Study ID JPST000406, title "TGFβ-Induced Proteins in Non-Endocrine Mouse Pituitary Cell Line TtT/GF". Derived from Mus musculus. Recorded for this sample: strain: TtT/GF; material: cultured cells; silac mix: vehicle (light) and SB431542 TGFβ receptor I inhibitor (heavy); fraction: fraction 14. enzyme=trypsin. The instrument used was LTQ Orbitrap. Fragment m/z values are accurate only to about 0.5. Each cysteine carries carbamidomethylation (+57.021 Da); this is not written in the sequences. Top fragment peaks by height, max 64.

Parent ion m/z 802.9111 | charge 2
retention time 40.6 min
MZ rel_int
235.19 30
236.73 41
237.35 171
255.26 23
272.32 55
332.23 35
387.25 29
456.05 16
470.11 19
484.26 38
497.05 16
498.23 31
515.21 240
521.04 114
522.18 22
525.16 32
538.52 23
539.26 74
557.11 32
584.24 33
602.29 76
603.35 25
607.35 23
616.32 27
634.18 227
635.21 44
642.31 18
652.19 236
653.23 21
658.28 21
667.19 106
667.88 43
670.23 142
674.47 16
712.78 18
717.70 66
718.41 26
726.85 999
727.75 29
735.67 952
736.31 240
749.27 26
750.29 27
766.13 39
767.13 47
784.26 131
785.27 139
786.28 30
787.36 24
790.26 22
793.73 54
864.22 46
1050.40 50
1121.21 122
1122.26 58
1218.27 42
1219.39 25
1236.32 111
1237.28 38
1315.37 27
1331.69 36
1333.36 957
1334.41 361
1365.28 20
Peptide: K(+6)HPDASVNFSEFSK(+6)
Reliability: 99%
Modifications: a heavy SILAC label on K1 and a heavy SILAC label on K14
Formula: C59[13C]12H105N19O23
Precursor error: +2.7 ppm
Intensity explained: 58%
Cleavages seen: 7 of 13
Order not fixed by the main ion series: S6-V7, F9-K14
Labelled peaks:
a(4): 456.05
b(4): 484.26
y(12)^2: 667.19
b(13)^2 or y(13)-H2O^2: 726.85
y(13)^2: 735.67
y(6): 750.29
precursor-H2O^2: 793.73
y(7): 864.22
y(9): 1050.40
y(10): 1121.21
y(10) 13C: 1122.26
y(11): 1236.32
y(11) 13C: 1237.28
y(12)-H2O: 1315.37
y(12): 1333.36
y(12) 13C: 1334.41